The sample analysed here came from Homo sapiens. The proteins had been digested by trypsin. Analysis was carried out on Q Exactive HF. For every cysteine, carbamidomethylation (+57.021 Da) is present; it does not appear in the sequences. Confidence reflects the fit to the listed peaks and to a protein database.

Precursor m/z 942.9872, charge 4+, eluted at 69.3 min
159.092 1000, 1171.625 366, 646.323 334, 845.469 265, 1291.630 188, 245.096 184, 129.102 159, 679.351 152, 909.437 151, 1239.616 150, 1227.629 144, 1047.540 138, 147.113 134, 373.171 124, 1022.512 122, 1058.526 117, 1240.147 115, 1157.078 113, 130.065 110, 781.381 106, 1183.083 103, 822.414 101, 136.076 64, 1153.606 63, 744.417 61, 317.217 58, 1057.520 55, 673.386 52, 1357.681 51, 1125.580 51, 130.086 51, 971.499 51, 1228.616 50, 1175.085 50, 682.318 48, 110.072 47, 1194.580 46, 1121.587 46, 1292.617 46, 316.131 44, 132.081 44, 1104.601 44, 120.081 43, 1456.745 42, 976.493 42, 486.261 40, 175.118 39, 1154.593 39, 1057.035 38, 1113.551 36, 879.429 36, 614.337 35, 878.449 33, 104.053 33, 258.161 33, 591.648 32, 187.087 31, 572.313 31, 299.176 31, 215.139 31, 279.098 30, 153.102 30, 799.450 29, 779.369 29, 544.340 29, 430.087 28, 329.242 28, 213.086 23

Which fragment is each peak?
y1 +K (147.113) | y3 +AV (317.217) | y5 +NL (544.340) | y6 +E (673.386) | y7 +A (744.417) | y8 +T (845.469) | y10 +AM (1047.540) | y11 +M(ox) (1194.580) | y12 +P (1291.630) | y12^2+ (646.323) | y19^2+ (1057.035) | y20^2+ +L (1113.551) | y21^2+ +S (1157.078) | b4 (373.171) | b5 +I (486.261) | b9 (971.499) | b10 +S (1058.526) | b11 +L (1171.625) | b12 +W (1357.681) | b12^2+ (679.351) | b13 +V (1456.745) | b21^2+ (1183.083) | y1-H2O (129.102) | y1-NH3 (130.086) | y12-CH4SO (1227.629) | b2-H2O (153.102) | b11-H2O (1153.606) | b11-NH3 (1154.593) | int(LT) (215.139) | int(PM(ox)) (245.096) | int(PM(ox)A) (316.131) | Imm-M (104.053) | Imm-H (110.072) | Imm-W (159.092)

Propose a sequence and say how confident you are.
1) LGSDIKLEDSLWVSLTDQHVQLPM(ox)AMTAENLAVK (very likely)

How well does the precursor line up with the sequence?
The mass error is +2.2 ppm, as the calculated m/z is 942.9851.

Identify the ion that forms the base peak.
The peak at m/z 159.092 is assigned to Imm-W, which represents the immonium ion of tryptophan.